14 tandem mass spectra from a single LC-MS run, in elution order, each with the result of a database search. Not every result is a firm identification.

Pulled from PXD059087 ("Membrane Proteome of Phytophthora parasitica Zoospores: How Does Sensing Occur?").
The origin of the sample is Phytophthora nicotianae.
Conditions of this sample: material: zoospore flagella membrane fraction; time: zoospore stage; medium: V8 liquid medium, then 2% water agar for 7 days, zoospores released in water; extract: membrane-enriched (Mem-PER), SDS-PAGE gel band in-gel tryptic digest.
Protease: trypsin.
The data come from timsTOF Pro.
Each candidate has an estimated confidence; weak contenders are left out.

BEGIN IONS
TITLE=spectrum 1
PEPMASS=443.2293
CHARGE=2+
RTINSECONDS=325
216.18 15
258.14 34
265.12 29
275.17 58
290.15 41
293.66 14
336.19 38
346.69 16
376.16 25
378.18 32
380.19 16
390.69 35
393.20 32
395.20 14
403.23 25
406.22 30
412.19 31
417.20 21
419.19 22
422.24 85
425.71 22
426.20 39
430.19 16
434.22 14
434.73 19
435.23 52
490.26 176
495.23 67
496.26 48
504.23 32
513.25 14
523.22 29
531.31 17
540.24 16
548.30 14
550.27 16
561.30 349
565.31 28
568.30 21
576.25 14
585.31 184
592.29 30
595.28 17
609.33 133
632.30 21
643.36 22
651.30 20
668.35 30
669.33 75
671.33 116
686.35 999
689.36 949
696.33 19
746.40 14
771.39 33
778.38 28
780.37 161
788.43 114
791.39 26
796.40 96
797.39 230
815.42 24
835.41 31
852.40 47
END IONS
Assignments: y_2 +QK (275.17), y_3 +F (422.24), y_4 +Y (585.31), y_5 +T (686.35), y_2-NH3 (258.14), y_5-H2O (668.35), y_5-NH3 (669.33), y_6-H2O (796.40), y_6-NH3 (797.39), parent-H2O 2+ (434.22), internal TYF (412.19), internal QTYF (540.24)
Match: AQTYFQK (0.75) or anything else (0.25)
Neutral mass: 884.444 Da

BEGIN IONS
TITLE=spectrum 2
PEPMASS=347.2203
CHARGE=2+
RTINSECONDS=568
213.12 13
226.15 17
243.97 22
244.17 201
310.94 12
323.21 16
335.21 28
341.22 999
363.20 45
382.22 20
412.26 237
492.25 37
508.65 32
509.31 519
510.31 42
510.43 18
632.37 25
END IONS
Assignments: y_2 +PK (244.17), y_3 +P (341.22), y_4 +A (412.26), y_5 +P (509.31), y_2-H2O (226.15), y_3-H2O (323.21), b_4-H2O (335.21), internal PAPP (363.20)
Match: AIPAPPK (0.85) or anything else (0.15)
Calculated monoisotopic mass: 692.4221 Da; Neutral mass: 692.426 Da; Residues whose order the peaks leave open: A1-I2, P6-K7

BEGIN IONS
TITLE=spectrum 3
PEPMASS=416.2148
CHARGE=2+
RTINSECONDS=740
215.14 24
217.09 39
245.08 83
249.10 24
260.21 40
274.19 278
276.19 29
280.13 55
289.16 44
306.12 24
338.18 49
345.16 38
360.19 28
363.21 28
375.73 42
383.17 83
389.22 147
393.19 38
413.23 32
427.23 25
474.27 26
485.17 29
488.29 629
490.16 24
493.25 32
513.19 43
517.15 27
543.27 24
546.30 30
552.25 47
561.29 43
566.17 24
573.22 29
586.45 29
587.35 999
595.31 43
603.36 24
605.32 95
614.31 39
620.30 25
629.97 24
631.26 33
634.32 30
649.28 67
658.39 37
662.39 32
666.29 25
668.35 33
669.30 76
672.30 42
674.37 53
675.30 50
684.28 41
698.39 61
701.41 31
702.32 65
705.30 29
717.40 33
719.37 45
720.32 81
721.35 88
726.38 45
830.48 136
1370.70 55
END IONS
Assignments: y_2 +VR (274.19), y_3 +D (389.22), y_4 +V (488.29), y_5 +V (587.35), y_6-H2O (698.39), a_2 (217.09)
Match: DEVVDVR (0.70) or anything else (0.30)
Neutral mass: 830.415 Da

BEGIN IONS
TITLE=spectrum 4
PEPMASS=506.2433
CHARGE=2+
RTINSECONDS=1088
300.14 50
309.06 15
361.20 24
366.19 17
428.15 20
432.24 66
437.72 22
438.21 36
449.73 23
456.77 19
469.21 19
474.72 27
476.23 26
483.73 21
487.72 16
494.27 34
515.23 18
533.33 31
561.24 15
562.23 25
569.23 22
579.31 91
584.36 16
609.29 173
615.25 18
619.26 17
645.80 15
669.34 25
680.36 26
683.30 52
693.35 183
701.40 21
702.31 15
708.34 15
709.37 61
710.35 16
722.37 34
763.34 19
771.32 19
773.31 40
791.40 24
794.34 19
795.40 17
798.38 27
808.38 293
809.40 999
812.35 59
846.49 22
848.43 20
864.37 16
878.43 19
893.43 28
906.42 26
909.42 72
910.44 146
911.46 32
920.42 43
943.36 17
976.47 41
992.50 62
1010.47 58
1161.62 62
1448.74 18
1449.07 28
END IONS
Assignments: y_4 (494.27), y_5 +D (609.29), y_6 +I (722.37), y_7 +S (809.40), y_7-H2O (791.40), y_8-H2O (878.43)
Match: DSSIDAFEK (0.35) or anything else (0.65)
Neutral mass: 1010.472 Da

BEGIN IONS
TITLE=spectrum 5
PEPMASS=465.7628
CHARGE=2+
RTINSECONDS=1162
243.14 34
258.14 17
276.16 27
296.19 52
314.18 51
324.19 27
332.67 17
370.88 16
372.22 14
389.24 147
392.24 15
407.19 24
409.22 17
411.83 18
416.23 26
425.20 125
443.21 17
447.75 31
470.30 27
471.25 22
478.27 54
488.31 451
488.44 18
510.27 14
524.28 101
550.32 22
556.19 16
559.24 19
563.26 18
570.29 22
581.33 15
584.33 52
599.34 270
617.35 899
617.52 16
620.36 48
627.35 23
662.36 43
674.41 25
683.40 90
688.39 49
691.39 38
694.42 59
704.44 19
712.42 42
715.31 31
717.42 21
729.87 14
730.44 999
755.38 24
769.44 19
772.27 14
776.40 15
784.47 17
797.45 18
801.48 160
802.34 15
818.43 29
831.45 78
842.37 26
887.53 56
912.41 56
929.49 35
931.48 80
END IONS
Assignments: y_2 +EK (276.16), y_3 +L (389.24), y_4 +V (488.31), y_5 +E (617.35), y_6 +L (730.44), y_7 +A (801.48), b_4 (443.21), y_2-H2O (258.14), y_3-NH3 (372.22), y_4-H2O (470.30), y_5-H2O (599.34), y_6-H2O (712.42), b_4-H2O (425.20), b_5-H2O (524.28), internal EVLE (471.25)
Match: EALEVLEK (0.98)
Calculated monoisotopic mass: 929.5070 Da; Neutral mass: 929.511 Da; Residues whose order the peaks leave open: E7-K8

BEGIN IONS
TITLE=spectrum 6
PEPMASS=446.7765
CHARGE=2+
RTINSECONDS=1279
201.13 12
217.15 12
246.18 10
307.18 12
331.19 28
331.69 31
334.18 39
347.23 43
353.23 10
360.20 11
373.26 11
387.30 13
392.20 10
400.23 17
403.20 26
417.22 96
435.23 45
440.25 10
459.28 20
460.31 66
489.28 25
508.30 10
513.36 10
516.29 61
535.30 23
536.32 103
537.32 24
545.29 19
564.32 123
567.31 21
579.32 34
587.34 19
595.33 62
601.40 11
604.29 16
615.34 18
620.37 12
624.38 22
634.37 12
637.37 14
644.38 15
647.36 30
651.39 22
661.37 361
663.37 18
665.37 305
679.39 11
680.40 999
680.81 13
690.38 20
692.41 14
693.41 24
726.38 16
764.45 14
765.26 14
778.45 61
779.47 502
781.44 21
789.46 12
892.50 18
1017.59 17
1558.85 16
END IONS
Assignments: y_2 +VK (246.18), y_3 +T (347.23), y_4 +I (460.31), y_6 +GY (680.40), y_7 +V (779.47), y_6-NH3 (663.37), y_6-H2O 2+ (331.69), internal GYIT (435.23)
Match: LVGYITVK (0.80) or anything else (0.20)
Neutral mass: 891.538 Da

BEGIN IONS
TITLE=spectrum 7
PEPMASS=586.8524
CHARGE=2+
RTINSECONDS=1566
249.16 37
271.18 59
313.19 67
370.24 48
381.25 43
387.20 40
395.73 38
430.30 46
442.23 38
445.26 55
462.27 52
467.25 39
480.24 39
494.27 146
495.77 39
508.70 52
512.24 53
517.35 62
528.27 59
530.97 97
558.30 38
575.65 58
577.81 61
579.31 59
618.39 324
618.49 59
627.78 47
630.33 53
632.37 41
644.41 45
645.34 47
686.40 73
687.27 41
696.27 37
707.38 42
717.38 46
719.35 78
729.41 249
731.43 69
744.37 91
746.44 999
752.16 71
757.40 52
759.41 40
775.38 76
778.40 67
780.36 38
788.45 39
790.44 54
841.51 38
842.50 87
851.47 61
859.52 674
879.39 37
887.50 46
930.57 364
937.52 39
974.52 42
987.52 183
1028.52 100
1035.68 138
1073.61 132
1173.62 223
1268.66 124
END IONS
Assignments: y_4 (430.30), y_6 +TS (618.39), y_7 +Q (746.44), y_8 +L (859.52), y_9 +A (930.57), y_7-NH3 (729.41), y_8-H2O (841.51), y_8-NH3 (842.50)
Match: ELALQTSAIVK (0.90)
Calculated monoisotopic mass: 1171.6812 Da; Protein match: RNA helicase (AM587_10014701, W2FTQ9); Neutral mass: 1171.690 Da; Residues whose order the peaks leave open: E1-L2, T6-S7, A8-K11

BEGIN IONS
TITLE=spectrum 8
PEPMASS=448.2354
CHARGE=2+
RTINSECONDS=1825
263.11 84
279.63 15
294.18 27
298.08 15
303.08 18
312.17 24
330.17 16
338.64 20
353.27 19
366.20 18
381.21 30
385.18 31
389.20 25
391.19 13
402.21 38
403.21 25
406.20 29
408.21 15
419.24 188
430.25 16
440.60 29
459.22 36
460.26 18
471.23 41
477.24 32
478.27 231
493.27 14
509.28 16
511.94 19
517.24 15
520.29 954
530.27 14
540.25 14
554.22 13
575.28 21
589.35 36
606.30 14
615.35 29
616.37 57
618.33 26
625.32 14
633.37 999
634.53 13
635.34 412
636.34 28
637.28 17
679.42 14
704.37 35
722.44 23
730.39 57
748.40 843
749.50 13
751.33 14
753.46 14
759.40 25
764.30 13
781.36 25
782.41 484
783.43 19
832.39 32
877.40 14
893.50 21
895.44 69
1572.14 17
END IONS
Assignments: y_3 +FPR (419.24), y_4 +T (520.29), y_5 +I (633.37), y_6 +D (748.40), b_4 (477.24), y_3-NH3 (402.21), y_6-H2O (730.39), b_4-H2O (459.22), b_5-H2O (606.30), internal DIT (330.17)
Match: FDITFPR (0.90)
Calculated monoisotopic mass: 894.4600 Da; Neutral mass: 894.456 Da; Residues whose order the peaks leave open: F5-R7

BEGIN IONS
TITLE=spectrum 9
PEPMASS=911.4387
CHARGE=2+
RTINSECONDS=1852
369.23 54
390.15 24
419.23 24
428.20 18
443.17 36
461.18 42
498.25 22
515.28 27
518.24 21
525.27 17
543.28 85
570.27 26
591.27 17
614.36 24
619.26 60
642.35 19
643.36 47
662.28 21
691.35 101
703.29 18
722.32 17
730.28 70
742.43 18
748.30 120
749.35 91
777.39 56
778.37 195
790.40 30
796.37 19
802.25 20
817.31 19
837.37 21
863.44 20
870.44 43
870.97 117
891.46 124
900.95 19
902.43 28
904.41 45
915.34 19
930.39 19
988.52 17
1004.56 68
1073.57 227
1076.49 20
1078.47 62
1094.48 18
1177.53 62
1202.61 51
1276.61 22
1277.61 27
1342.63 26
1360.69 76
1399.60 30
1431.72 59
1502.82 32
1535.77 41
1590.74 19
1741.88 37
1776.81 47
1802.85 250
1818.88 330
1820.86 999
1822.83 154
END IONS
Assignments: no assignments
Match: unassigned
Neutral mass: 1820.863 Da

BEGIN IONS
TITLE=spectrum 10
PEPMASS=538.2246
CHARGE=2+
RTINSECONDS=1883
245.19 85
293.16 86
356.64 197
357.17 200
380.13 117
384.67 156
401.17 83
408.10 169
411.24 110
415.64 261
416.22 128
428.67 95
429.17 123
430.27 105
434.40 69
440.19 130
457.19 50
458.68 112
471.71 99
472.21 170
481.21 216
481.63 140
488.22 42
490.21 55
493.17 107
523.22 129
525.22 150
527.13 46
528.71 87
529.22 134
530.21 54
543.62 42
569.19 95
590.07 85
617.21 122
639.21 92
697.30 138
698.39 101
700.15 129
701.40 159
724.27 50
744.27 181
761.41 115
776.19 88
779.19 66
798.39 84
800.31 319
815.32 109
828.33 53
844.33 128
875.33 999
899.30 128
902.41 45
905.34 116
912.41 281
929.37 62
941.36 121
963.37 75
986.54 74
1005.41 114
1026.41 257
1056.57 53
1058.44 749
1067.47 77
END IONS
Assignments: no assignments
Match: no reliable match
Neutral mass: 1074.435 Da

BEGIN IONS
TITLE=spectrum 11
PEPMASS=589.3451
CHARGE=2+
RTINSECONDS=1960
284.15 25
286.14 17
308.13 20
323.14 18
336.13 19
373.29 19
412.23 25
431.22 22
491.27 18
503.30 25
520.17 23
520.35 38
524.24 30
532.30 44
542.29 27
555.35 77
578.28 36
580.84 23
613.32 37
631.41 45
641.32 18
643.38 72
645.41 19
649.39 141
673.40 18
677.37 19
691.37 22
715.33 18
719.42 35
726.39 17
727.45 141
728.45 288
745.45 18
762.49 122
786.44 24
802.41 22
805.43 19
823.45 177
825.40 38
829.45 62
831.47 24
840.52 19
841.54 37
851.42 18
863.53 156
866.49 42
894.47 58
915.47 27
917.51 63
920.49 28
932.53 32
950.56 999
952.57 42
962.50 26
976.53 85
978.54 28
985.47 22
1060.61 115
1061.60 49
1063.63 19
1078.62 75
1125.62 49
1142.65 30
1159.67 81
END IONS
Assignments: y_3 +LLK (373.29), y_4 +F (520.35), y_5 +E (649.39), y_6 +I (762.49), y_7 +T (863.53), y_8 +S (950.56), y_9 +Q (1078.62), y_6-NH3 (745.45), y_8-H2O (932.53), y_9-H2O (1060.61), y_9-NH3 (1061.60), b_6-NH3 (641.32), parent-NH3 2+ (580.84), internal STIE (431.22)
Match: VQSTIEFLLK (0.99)
Calculated monoisotopic mass: 1176.6754 Da; Neutral mass: 1176.676 Da; Residues whose order the peaks leave open: L8-K10

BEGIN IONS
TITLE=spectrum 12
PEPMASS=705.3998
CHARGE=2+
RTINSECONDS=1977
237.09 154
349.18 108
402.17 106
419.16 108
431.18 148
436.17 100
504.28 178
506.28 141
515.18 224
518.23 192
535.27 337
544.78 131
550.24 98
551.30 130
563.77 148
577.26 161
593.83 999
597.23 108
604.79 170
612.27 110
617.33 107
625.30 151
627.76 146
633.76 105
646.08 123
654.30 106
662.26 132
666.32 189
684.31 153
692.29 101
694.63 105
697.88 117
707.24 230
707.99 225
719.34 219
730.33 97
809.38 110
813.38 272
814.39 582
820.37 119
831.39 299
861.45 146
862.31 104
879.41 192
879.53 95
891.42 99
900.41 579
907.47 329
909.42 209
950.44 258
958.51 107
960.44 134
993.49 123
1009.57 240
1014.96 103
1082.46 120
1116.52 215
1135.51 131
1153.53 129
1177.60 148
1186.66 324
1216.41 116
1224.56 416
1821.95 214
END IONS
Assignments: no assignments
Match: unidentified
Neutral mass: 1408.785 Da

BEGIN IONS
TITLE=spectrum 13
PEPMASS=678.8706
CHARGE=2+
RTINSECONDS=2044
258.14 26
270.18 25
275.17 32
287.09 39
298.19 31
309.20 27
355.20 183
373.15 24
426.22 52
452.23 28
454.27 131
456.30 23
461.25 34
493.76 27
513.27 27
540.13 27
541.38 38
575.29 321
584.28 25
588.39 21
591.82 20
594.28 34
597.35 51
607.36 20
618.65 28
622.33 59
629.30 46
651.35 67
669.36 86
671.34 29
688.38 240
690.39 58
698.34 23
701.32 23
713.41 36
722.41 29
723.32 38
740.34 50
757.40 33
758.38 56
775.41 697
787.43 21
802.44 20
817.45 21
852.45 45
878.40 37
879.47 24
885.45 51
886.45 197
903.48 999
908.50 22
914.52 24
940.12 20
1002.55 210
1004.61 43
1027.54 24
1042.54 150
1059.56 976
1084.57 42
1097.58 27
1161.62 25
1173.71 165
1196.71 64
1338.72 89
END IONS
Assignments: no assignments
Match: no confident match
Neutral mass: 1355.727 Da

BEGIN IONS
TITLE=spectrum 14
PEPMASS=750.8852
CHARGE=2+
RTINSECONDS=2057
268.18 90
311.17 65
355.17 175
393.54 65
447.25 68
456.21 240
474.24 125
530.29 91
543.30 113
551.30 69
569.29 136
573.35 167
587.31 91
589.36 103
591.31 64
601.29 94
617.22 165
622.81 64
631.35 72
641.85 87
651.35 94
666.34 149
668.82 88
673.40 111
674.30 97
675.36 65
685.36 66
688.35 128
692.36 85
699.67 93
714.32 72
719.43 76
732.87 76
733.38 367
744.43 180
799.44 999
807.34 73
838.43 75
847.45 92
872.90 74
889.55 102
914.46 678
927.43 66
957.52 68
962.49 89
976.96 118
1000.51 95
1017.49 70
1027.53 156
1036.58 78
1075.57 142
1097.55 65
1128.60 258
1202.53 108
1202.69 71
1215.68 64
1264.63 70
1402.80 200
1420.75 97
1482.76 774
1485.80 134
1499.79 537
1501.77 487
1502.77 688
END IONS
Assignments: y_5 (573.35), y_7 +PE (799.44), y_8 +D (914.46), y_10 +TI (1128.60), b_6 (587.31), y_6-NH3 (685.36), y_11-H2O 2+ (591.31), y_12-H2O 2+ (641.85), b_4-H2O (355.17), b_5-H2O (456.21), b_6-H2O (569.29)
Match: [+42.0106]-ASTATIDPELLDGR (0.85) or anything else (0.15)
Calculated monoisotopic mass: 1499.7468 Da; Neutral mass: 1499.756 Da; Residues whose order the peaks leave open: A1-A4, T5-I6, P8-E9, L10-R14